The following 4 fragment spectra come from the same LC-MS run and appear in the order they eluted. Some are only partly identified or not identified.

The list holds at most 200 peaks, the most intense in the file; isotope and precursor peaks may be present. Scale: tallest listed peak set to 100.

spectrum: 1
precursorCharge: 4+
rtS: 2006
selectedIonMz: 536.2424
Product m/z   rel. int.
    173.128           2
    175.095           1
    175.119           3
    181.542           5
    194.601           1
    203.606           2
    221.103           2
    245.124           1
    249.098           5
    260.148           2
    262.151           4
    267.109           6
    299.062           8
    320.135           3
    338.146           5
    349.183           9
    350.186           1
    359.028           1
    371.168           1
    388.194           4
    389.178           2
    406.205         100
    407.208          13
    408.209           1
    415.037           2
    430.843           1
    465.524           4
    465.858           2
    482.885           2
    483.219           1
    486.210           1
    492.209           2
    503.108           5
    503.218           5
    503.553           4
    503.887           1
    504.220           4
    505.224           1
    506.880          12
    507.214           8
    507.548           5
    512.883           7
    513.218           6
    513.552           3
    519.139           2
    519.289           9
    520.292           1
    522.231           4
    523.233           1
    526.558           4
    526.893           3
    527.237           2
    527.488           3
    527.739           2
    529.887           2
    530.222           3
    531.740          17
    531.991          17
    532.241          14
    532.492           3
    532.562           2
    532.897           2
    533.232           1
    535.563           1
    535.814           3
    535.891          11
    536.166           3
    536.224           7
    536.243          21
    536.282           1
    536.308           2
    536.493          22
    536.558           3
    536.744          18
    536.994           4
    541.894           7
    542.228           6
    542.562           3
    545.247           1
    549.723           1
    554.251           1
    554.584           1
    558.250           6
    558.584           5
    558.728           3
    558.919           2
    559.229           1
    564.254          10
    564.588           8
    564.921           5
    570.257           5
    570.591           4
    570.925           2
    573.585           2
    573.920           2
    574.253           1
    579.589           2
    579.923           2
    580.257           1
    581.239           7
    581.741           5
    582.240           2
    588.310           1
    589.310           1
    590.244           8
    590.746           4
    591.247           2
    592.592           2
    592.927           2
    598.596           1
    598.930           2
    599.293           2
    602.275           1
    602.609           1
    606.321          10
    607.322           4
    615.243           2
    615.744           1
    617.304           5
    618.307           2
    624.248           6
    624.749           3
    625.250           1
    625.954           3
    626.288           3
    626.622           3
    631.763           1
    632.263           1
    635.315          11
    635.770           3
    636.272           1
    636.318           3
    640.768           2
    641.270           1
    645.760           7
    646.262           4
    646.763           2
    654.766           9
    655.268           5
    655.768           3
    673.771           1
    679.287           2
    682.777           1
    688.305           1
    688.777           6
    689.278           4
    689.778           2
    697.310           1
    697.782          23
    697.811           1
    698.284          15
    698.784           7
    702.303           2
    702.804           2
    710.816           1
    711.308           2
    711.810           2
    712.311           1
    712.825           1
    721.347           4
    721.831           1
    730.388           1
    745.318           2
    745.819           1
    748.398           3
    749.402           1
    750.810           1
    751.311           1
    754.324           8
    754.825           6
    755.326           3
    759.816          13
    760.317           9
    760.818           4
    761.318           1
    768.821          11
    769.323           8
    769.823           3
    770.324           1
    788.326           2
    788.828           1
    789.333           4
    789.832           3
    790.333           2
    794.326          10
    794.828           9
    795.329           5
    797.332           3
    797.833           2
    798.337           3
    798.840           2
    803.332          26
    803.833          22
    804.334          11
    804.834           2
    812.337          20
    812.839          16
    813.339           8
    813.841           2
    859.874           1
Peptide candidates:
  EHAPSIIFMDEIDSIGSSR + a calcium ion in place of two protons (+37.947 Da) (site open) 0.90
Taxon: Homo sapiens
Peak annotations: 175.095 y3++, 175.119 y1+, 194.601 y4-H2O++, 203.606 y4++, 245.124 y2-NH3+, 249.098 b2-H2O+, 260.148 y5++, 262.151 y2+, 267.109 b2+, 320.135 b3-H2O+, 338.146 b3+, 349.183 y3+, 350.186 y3+ iso1, 388.194 y4-H2O+, 389.178 y4-NH3+, 406.205 y4+, 407.208 y4+ iso1, 408.209 y4+ iso2, 492.209 y9-H2O++, 519.289 y5+, 520.292 y5+ iso1, 522.231 b5+, 523.233 b5+ iso1, 531.740 precursor-H2O++++, 531.991 precursor-NH3++++, 532.241 precursor-NH3++++ iso1, 532.492 precursor-NH3++++ iso2, 536.243 precursor++++, 536.493 precursor++++ iso1, 536.744 precursor++++ iso2, 536.994 precursor++++ iso3, 549.723 y10-H2O++, 558.728 y10++, 559.229 y10++ iso1, 588.310 y6-H2O+, 606.321 y6+, 607.322 a6+, 615.243 y11-H2O++, 615.744 y11-H2O++ iso1, 617.304 b6-H2O+, 618.307 b6-H2O+ iso1, 624.248 y11++, 624.749 y11++ iso1, 625.250 y11++ iso2, 635.315 b6+, 636.318 b6+ iso1, 645.760 b11-H2O++, 646.262 b11-H2O++ iso1, 646.763 b11-H2O++ iso2, 654.766 b11++, 655.268 b11++ iso1, 655.768 b11++ iso2, 688.777 y12-H2O++, 689.278 y12-H2O++ iso1, 689.778 y12-H2O++ iso2, 697.782 y12++, 698.284 y12++ iso1, 698.784 y12++ iso2, 702.303 b12-H2O++, 702.804 b12-H2O++ iso1, 711.308 b12++, 711.810 b12++ iso1, 712.311 b12++ iso2, 721.347 y7+, 730.388 b7-H2O+, 745.318 y13-H2O++, 745.819 y13-H2O++ iso1, 748.398 b7+, 749.402 b7+ iso1, 754.324 y13++, 754.825 y13++ iso1, 755.326 y13++ iso2, 759.816 b13-H2O++, 760.317 b13-H2O++ iso1, 760.818 b13-H2O++ iso2, 761.318 b13-H2O++ iso3, 768.821 b13++, 769.323 b13++ iso1, 769.823 b13++ iso2, 770.324 b13++ iso3, 803.332 b14-H2O++, 803.833 b14-H2O++ iso1, 804.334 b14-H2O++ iso2, 804.834 b14-H2O++ iso3, 812.337 b14++, 812.839 b14++ iso1, 813.339 b14++ iso2, 813.841 b14++ iso3, 859.874 b15-H2O++

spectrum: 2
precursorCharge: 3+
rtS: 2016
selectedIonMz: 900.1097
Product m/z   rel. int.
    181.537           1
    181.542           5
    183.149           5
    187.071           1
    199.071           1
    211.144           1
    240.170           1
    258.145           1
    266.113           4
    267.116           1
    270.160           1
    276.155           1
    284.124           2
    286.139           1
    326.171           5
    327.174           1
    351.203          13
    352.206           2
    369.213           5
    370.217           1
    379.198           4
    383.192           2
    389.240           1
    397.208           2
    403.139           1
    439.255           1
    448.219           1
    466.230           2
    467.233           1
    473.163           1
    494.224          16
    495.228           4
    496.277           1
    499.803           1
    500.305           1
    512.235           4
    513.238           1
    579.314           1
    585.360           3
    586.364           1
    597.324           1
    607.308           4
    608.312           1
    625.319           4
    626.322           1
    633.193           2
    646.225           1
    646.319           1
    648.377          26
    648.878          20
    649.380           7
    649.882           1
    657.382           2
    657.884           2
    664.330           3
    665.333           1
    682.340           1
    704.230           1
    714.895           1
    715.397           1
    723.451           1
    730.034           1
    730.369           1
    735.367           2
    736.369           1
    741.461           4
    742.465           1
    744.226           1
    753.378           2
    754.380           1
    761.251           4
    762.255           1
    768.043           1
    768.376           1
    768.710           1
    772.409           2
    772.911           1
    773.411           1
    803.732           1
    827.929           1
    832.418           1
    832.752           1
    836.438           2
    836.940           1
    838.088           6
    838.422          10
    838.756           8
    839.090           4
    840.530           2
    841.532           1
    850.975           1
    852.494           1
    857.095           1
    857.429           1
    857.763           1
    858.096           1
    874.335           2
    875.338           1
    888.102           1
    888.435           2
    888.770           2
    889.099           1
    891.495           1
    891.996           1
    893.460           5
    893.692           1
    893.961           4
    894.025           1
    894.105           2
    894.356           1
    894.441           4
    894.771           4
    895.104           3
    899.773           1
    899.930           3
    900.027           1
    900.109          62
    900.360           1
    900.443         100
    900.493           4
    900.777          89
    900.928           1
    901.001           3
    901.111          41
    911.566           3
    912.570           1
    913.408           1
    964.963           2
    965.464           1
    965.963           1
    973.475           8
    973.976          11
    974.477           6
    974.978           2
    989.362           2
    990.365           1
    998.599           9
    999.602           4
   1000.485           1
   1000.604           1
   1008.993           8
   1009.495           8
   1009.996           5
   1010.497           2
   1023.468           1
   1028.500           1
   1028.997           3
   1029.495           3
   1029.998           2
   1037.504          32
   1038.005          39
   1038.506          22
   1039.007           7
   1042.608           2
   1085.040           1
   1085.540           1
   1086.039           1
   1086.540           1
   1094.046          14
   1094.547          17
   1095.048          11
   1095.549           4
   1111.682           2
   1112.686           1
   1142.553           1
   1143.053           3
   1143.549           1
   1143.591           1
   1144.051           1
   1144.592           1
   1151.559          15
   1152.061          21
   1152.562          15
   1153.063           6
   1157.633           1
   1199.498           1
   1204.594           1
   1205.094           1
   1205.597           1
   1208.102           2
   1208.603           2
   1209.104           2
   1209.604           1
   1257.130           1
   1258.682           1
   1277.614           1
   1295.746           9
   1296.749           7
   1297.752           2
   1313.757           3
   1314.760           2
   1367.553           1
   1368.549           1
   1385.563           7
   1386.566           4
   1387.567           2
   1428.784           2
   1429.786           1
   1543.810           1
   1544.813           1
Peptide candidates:
  EGPIDLGAC[+57.0215]NQDDW[+15.9949]ISAVRPVIEK 0.90
Matched intensity: 91% | Backbone bonds with an ion: 21 of 23 | Taxon: Homo sapiens
Peak annotations: 183.149 internal PI-CO, 187.071 b2+, 211.144 internal PI, 258.145 y2-H2O+, 266.113 b3-H2O+, 267.116 b3-H2O+ iso1, 276.155 y2+, 284.124 b3+, 286.139 internal DLG, 326.171 internal PID, 327.174 internal PID iso1, 369.213 a4+, 370.217 a4+ iso1, 379.198 b4-H2O+, 383.192 internal GPID, 389.240 y3+, 397.208 b4+, 403.139 internal C[+57.0215]NQ, 439.255 internal PIDL, 473.163 internal NQDD, 494.224 b5-H2O+, 495.228 b5-H2O+ iso1, 496.277 internal PIDLG, 499.803 y9++, 500.305 y9++ iso1, 512.235 b5+, 513.238 b5+ iso1, 585.360 y5+, 586.364 y5+ iso1, 597.324 a6+, 607.308 b6-H2O+, 608.312 b6-H2O+ iso1, 625.319 b6+, 626.322 b6+ iso1, 648.377 y11-H2O++, 648.878 y11-H2O++ iso1, 649.380 y11-H2O++ iso2, 649.882 y11-H2O++ iso3, 657.382 y11++, 657.884 y11++ iso1, 664.330 b7-H2O+, 665.333 b7-H2O+ iso1, 682.340 b7+, 714.895 y12++, 715.397 y12++ iso1, 723.451 y6-H2O+, 735.367 b8-H2O+, 736.369 b8-H2O+ iso1, 741.461 y6+, 742.465 y6+ iso1, 753.378 b8+, 754.380 b8+ iso1, 772.409 y13++, 772.911 y13++ iso1, 773.411 y13++ iso2, 827.929 y14-NH3++, 836.438 y14++, 836.940 y14++ iso1, 838.088 y22+++, 838.422 y22+++ iso1, 838.756 y22+++ iso2, 839.090 y22+++ iso3, 840.530 y7+, 841.532 y7+ iso1, 857.095 y23+++, 857.429 y23+++ iso1, 857.763 y23+++ iso2, 858.096 y23+++ iso3, 893.460 y15++, 893.961 y15++ iso1, 894.105 precursor-H2O+++, 894.441 precursor-NH3+++, 894.771 precursor-NH3+++ iso1, 895.104 precursor-NH3+++ iso2, 900.109 precursor+++, 900.443 precursor+++ iso1, 900.777 precursor+++ iso2, 901.111 precursor+++ iso3, 911.566 y8+, 912.570 y8+ iso1, 913.408 b9+, 964.963 y16-NH3++, 965.464 y16-NH3++ iso1, 965.963 y16-NH3++ iso2, 973.475 y16++, 973.976 y16++ iso1, 974.477 y16++ iso2, 974.978 y16++ iso3, 998.599 y9+, 999.602 y9+ iso1, 1000.485 y17-NH3++, 1000.604 y9+ iso2, 1008.993 y17++, 1009.495 y17++ iso1, 1009.996 y17++ iso2, 1010.497 y17++ iso3, 1028.500 y18-H2O++, 1028.997 y18-NH3++, 1029.495 y18-NH3++ iso1, 1029.998 y18-NH3++ iso2, 1037.504 y18++, 1038.005 y18++ iso1, 1038.506 y18++ iso2, 1039.007 y18++ iso3, 1085.040 y19-H2O++, 1085.540 y19-NH3++, 1086.039 y19-NH3++ iso1, 1086.540 y19-NH3++ iso2, 1094.046 y19++, 1094.547 y19++ iso1, 1095.048 y19++ iso2, 1095.549 y19++ iso3, 1111.682 y10+, 1112.686 y10+ iso1, 1142.553 y20-H2O++, 1143.053 y20-NH3++, 1143.549 y20-NH3++ iso1, 1144.051 y20-NH3++ iso2, 1151.559 y20++, 1152.061 y20++ iso1, 1152.562 y20++ iso2, 1153.063 y20++ iso3, 1208.102 y21++, 1208.603 y21++ iso1, 1209.104 y21++ iso2, 1209.604 y21++ iso3, 1295.746 y11-H2O+, 1296.749 y11-H2O+ iso1, 1297.752 y11-H2O+ iso2, 1313.757 y11+, 1314.760 y11+ iso1, 1367.553 b13-H2O+, 1368.549 b13-H2O+ iso1, 1385.563 b13+, 1386.566 b13+ iso1, 1387.567 b13+ iso2, 1428.784 y12+, 1429.786 y12+ iso1, 1543.810 y13+, 1544.813 y13+ iso1

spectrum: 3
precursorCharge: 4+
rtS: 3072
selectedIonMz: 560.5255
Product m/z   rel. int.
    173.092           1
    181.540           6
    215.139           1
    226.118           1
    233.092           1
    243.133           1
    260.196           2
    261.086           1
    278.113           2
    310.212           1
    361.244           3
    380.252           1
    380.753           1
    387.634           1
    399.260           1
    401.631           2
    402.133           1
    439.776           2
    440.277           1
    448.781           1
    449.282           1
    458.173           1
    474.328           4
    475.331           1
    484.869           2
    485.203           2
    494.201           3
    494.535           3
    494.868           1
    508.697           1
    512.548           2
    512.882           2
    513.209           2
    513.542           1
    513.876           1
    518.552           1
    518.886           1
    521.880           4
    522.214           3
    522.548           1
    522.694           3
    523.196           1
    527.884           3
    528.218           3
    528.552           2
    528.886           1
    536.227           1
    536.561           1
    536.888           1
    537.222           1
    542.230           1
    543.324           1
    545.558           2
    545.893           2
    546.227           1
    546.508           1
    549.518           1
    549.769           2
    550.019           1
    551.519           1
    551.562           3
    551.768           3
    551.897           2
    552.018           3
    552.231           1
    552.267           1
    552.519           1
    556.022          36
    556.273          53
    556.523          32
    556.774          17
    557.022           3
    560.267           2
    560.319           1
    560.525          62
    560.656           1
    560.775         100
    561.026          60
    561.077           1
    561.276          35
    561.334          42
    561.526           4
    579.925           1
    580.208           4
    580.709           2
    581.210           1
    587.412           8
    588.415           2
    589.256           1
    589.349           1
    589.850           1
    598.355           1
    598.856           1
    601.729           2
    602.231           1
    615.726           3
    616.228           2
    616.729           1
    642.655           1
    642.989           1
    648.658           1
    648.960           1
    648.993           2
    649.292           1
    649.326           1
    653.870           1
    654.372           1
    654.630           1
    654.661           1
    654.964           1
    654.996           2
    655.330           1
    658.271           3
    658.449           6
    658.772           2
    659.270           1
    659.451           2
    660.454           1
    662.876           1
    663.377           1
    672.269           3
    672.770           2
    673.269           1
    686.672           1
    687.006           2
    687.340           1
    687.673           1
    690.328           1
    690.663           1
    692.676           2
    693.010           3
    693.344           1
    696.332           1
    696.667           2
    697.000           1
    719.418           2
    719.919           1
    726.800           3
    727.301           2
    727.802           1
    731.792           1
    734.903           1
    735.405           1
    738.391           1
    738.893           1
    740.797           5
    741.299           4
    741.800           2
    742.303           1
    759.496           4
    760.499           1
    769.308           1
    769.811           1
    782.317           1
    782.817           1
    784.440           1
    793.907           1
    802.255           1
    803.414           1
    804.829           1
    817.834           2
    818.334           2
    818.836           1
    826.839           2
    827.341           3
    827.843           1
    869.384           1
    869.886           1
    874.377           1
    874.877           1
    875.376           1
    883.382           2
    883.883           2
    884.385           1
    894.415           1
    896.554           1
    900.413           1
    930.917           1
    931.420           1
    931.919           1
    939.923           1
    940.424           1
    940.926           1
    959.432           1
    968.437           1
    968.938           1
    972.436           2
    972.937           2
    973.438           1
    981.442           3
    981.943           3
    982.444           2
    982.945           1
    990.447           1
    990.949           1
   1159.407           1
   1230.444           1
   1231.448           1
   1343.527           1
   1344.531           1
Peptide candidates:
  YNEDLELEDAIHTAILTLK and a calcium ion in place of two protons (+37.947 Da), position not fixed by the fragments 0.90
Taxon: Homo sapiens
Peak annotations: 173.092 internal TA, 215.139 internal LT, 243.133 internal LE, 260.196 y2+, 261.086 b2-NH3+, 278.113 b2+, 361.244 y3+, 380.252 y7++, 380.753 y7++ iso1, 399.260 internal TAIL, 439.776 y8-H2O++, 440.277 y8-H2O++ iso1, 448.781 y8++, 449.282 y8++ iso1, 474.328 y4+, 475.331 y4+ iso1, 556.022 precursor-H2O++++, 556.273 precursor-NH3++++, 556.523 precursor-NH3++++ iso1, 556.774 precursor-NH3++++ iso2, 557.022 precursor-NH3++++ iso3, 560.525 precursor++++, 560.775 precursor++++ iso1, 561.026 precursor++++ iso2, 561.276 precursor++++ iso3, 587.412 y5+, 588.415 y5+ iso1, 589.349 y11-H2O++, 589.850 y11-H2O++ iso1, 598.355 y11++, 598.856 y11++ iso1, 653.870 y12-H2O++, 654.372 y12-H2O++ iso1, 654.661 y17+++, 658.449 y6+, 659.451 y6+ iso1, 660.454 y6+ iso2, 662.876 y12++, 663.377 y12++ iso1, 692.676 y18+++, 693.010 y18+++ iso1, 693.344 y18+++ iso2, 719.418 y13++, 719.919 y13++ iso1, 731.792 b12-H2O++, 740.797 b12++, 741.299 b12++ iso1, 741.800 b12++ iso2, 742.303 b12++ iso3, 759.496 y7+, 760.499 y7+ iso1, 782.317 b13-H2O++, 782.817 b13-H2O++ iso1, 793.907 y14-H2O++, 802.255 b6+, 817.834 b14-H2O++, 818.334 b14-H2O++ iso1, 818.836 b14-H2O++ iso2, 826.839 b14++, 827.341 b14++ iso1, 827.843 b14++ iso2, 874.377 b15-H2O++, 874.877 b15-H2O++ iso1, 875.376 b15-H2O++ iso2, 883.382 b15++, 883.883 b15++ iso1, 884.385 b15++ iso2, 896.554 y8+, 930.917 b16-H2O++, 931.420 b16-H2O++ iso1, 931.919 b16-H2O++ iso2, 939.923 b16++, 940.424 b16++ iso1, 940.926 b16++ iso2, 981.442 b17-H2O++, 981.943 b17-H2O++ iso1, 982.444 b17-H2O++ iso2, 982.945 b17-H2O++ iso3, 990.447 b17++, 990.949 b17++ iso1, 1159.407 b9+, 1230.444 b10+, 1231.448 b10+ iso1, 1343.527 b11+, 1344.531 b11+ iso1

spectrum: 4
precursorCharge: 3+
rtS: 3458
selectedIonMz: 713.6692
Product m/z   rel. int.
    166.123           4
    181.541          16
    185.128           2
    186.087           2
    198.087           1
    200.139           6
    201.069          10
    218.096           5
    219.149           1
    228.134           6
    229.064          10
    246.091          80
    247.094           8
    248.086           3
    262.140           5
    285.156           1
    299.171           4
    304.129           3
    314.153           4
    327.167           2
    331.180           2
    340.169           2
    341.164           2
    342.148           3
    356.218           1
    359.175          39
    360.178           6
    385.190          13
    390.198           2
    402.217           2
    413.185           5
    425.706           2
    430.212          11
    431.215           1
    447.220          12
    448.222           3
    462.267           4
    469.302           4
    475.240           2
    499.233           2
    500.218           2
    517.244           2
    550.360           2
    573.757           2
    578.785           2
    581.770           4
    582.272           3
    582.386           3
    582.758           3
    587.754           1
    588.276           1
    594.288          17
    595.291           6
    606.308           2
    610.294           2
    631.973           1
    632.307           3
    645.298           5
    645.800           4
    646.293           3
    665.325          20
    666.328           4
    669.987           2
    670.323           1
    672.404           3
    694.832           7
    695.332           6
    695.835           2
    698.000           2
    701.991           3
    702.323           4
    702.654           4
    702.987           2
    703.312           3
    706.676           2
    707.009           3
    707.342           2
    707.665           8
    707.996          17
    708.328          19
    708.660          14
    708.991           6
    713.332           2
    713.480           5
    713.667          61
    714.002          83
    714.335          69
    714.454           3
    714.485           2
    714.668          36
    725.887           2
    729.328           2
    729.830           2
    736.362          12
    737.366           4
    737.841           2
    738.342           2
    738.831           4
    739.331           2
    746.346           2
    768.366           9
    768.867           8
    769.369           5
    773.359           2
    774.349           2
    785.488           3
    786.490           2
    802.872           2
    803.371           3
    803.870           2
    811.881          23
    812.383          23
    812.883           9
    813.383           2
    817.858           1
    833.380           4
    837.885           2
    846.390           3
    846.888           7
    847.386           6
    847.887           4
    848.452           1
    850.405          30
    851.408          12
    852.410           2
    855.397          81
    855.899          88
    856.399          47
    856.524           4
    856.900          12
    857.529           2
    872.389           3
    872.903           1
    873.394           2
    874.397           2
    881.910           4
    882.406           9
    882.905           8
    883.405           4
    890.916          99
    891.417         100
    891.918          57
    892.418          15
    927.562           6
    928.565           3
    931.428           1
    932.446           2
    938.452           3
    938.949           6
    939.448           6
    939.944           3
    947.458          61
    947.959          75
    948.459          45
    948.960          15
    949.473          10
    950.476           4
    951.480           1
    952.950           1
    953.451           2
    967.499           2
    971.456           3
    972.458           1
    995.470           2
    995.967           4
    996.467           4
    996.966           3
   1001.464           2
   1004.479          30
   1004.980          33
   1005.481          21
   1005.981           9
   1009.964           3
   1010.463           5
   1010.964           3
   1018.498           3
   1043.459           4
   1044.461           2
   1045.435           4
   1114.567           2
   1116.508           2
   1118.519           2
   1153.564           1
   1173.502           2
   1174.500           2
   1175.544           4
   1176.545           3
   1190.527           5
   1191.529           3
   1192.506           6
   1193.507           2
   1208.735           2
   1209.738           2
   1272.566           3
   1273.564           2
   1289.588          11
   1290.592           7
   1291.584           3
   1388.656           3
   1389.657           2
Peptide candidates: unidentified

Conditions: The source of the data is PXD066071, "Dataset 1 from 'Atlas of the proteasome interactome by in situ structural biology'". Sample from Homo sapiens. Sample conditions: treatment: in situ SDA crosslinking with UV; fraction: SEC fraction 6. Protein cleavage by trypsin. Source instrument: Orbitrap Eclipse.